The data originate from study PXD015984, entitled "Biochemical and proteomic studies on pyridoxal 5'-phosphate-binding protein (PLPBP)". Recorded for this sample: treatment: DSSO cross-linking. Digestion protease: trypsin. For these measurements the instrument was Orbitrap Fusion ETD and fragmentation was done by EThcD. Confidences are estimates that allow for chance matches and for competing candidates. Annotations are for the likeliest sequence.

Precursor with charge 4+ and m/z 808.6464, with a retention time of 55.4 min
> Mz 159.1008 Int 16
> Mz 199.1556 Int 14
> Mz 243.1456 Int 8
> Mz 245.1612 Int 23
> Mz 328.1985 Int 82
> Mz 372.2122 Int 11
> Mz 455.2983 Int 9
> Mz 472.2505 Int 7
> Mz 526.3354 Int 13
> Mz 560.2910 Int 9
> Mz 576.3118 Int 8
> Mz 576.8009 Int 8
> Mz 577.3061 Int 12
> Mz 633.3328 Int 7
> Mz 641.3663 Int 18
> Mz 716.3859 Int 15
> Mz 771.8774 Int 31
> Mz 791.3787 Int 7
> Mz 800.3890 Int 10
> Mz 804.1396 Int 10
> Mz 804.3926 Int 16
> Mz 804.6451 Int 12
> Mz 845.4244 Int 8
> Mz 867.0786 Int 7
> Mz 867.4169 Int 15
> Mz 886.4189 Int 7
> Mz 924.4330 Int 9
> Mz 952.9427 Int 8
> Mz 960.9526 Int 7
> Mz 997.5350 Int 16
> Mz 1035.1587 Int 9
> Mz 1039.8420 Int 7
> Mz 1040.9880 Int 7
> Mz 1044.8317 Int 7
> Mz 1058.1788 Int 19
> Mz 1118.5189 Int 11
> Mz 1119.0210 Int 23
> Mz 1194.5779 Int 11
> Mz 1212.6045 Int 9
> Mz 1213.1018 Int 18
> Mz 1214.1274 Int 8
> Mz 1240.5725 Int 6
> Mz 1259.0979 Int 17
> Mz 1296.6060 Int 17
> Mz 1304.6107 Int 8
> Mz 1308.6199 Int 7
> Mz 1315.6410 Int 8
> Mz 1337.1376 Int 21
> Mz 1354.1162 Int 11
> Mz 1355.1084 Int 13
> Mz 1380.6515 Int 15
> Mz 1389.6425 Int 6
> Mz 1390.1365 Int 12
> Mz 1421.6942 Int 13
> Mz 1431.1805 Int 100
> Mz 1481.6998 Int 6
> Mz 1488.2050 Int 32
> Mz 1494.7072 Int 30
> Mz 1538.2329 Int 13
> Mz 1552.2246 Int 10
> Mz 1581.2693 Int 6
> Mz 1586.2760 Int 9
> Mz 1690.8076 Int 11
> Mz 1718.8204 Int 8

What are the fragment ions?
576.31  y5
633.33  y6
960.95  y18++
1240.57  y23++
1304.61  y24++
159.10  z1
372.21  z3
560.29  z5
716.39  z7
845.42  z8
576.80  z11++
771.88  z14++
924.43  z17++
952.94  z18++
1118.52  z21++
1296.61  z24++
1354.12  z25++
1389.64  z26++
1494.71  z28++
245.16  c2
455.30  c4
526.34  c5
641.37  c6
997.54  c9
1690.81  c16
1194.58  c22++
1259.10  c23++
1308.62  c24++
1337.14  c25++
1380.65  c26++
1431.18  c27++
1488.21  c28++
472.25  y4-NH3
804.14  parent-H2O++++
804.39  parent-NH3++++
577.31  z11++ isotope
804.65  parent-NH3++++ isotope
1119.02  z21++ isotope
1390.14  z26++ isotope

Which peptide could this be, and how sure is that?
LNIPADQVELSMGM[Oxidation]SADFQHAVEVGSTNVR (very high)

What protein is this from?
Pyridoxal phosphate homeostasis protein (PLPBP, O94903), residues 212 to 241.

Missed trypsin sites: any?
None were missed.

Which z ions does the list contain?
z1, z3, z5, z7, z8, z11, z14, z17, z18, z21, z24, z25, z26 and z28.